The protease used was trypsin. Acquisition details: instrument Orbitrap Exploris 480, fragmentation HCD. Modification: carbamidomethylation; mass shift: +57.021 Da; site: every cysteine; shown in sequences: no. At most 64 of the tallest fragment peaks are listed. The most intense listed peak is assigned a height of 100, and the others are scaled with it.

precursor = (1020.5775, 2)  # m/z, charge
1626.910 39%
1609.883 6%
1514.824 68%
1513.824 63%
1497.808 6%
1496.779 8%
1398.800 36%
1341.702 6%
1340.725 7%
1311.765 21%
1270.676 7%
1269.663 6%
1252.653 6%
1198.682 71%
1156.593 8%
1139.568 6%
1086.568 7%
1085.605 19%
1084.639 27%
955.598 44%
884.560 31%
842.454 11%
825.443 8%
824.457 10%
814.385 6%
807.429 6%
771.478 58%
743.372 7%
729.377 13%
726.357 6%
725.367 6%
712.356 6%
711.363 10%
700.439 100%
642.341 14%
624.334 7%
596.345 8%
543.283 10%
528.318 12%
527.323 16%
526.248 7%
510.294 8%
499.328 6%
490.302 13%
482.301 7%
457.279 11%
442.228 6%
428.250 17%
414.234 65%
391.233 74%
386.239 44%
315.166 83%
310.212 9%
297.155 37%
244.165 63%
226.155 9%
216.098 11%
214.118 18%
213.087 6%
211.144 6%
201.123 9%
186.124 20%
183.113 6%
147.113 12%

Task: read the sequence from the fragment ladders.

Precursor m/z = 1020.5775, charge = 2+, neutral mass = 2039.140 Da.

y series read C-terminus first; origin at water plus a proton (19.018):
y1 147.113: +128.095 = K
y2 244.165: +97.052 = P
y3 391.233: +147.068 = F
y4 490.302: +99.069 = V
y6 700.439: +210.137 = a gap, perhaps L/I + P
y7 771.478: +71.039 = A
y8 884.560: +113.082 = L/I
y9 955.598: +71.038 = A
y10 1084.639: +129.041 = E
y11 1198.682: +114.043 = N
y12 1311.765: +113.083 = L/I
y13 1398.800: +87.035 = S
y14 1513.824: +115.024 = D
y15 1626.910: +113.086 = L/I
MH+ - last y ion: 413.24 = a gap (residues unknown)

b series, read from the N-terminus, beginning at a proton (1.007):
b2 201.123: +200.116 = a gap, perhaps L/I + S, or T + V
b3 315.166: +114.043 = N
b4 414.234: +99.068 = V
b5 527.323: +113.089 = L/I
b6 642.341: +115.018 = D
b7 729.377: +87.036 = S
b8 842.454: +113.077 = L/I
b? 1156.593: +314.139 = a gap, perhaps Q + W
b? 1269.663: +113.070 = L/I

These steps get as far as [200.116]NVLDSLNEALA[210.137]VFPK, leaving the gaps open. Read L as L or I.

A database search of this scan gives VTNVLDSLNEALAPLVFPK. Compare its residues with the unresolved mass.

Gap 200.116 -> VT (200.116)
Gap 210.137 -> PL (210.137)
The whole peptide comes to 2039.130 Da, against 2039.140 measured.

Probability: 0.99
Ions assigned:
147.113  y1
244.165  y2
391.233  y3
490.302  y4
700.439  y6
771.478  y7
884.560  y8
955.598  y9
1084.639  y10
1198.682  y11
1311.765  y12
1398.800  y13
1513.824  y14
1626.910  y15
201.123  b2
315.166  b3
414.234  b4
527.323  b5
642.341  b6
729.377  b7
842.454  b8
1156.593  b11
1269.663  b12
226.155  y2-H2O
1609.883  y15-NH3
183.113  b2-H2O
297.155  b3-H2O
510.294  b5-NH3
624.334  b6-H2O
711.363  b7-H2O
712.356  b7-NH3
824.457  b8-H2O
386.239  a4
186.124  internal NV-CO
211.144  internal PL
214.118  internal NV
216.098  internal TN
310.212  internal PLV
428.250  internal TNVL
442.228  internal NVLD
457.279  internal PLVF
1270.676  b12 13C
1514.824  y14 13C